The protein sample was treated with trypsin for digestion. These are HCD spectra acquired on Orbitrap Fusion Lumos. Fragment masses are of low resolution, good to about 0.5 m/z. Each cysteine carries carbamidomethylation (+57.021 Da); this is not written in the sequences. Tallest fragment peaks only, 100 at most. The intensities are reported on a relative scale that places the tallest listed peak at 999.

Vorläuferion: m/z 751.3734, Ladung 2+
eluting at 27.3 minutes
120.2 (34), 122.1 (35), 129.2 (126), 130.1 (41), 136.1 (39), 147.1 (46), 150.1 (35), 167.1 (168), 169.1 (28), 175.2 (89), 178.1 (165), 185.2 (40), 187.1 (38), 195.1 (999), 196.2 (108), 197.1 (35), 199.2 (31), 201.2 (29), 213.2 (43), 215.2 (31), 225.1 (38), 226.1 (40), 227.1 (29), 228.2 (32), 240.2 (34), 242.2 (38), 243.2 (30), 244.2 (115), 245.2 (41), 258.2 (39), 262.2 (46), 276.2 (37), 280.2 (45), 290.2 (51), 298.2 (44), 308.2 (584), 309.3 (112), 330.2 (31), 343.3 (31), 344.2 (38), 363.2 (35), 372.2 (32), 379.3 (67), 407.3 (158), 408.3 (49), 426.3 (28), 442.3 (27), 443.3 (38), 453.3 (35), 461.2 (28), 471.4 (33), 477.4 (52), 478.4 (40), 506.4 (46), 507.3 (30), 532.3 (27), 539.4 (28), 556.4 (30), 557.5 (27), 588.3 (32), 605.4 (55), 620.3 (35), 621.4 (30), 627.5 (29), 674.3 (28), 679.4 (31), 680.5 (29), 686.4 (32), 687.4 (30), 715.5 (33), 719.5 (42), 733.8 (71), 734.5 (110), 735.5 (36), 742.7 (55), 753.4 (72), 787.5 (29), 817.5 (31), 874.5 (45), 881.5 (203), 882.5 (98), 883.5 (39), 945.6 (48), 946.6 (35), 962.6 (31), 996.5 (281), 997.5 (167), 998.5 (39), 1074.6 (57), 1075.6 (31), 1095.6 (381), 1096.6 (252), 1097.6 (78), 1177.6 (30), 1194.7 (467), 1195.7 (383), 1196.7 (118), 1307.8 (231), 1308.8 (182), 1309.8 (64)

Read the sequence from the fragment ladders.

The 2+ precursor ion, m/z 751.3734, has neutral mass 1500.732 Da.

y ladder, starting at 19.018 for water plus a proton, read from the C-terminus:
y1 175.2: +156.2 = R
y2 262.2: +87.0 = S
y3 363.2: +101.0 = T
y4 477.4: +114.2 = N
y5 605.4: +128.0 = K/Q
y7 881.5: +276.1 = possibly E + F, or E + M(+15.99), or L/I + Y (order not shown)
y8 996.5: +115.0 = D
y9 1095.6: +99.1 = V
y10 1194.7: +99.1 = V
y11 1307.8: +113.1 = L/I
Taking the last y ion from MH+ leaves 193.9 = possibly G + H, or P + P (order not shown)

b ladder, starting at 1.007 for a proton, read from the N-terminus:
b2 195.1: +194.1 = possibly G + H, or P + P (order not shown)
b3 308.2: +113.1 = L/I
b4 407.3: +99.1 = V
b5 506.4: +99.1 = V

Partial sequence: [194.1 Da]LVVD[276.1 Da](K/Q)NTSR. I and L are not distinguished.

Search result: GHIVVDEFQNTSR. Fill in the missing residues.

GH accounts for the 194.1 gap (calc. 194.080).
EF accounts for the 276.1 gap (calc. 276.111).
The peptide's calculated mass is 1500.732 Da.

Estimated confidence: 99%
Annotation:
m/z 195.1: b(2)
m/z 308.2: b(3)
m/z 1194.7: y(10)
m/z 1195.7: y(10) isotope
m/z 1095.6: y(9)
m/z 996.5: y(8)
m/z 1096.6: y(9) isotope
m/z 1307.8: y(11)
m/z 881.5: y(7)
m/z 1308.8: y(11) isotope
m/z 167.1: a(2)
m/z 997.5: y(8) isotope
m/z 178.1: b(2)-NH3
m/z 407.3: b(4)
m/z 244.2: y(2)-H2O
m/z 734.5: y(6)-H2O
m/z 882.5: y(7) isotope
m/z 175.2: y(1)
m/z 379.3: a(4)
m/z 605.4: y(5)
m/z 477.4: y(4)
m/z 290.2: b(3)-H2O
m/z 408.3: b(4) isotope
m/z 262.2: y(2)
m/z 506.4: b(5)
m/z 280.2: a(3)
m/z 363.2: y(3)
m/z 120.2: immonium F
m/z 588.3: y(5)-NH3
m/z 1177.6: y(10)-NH3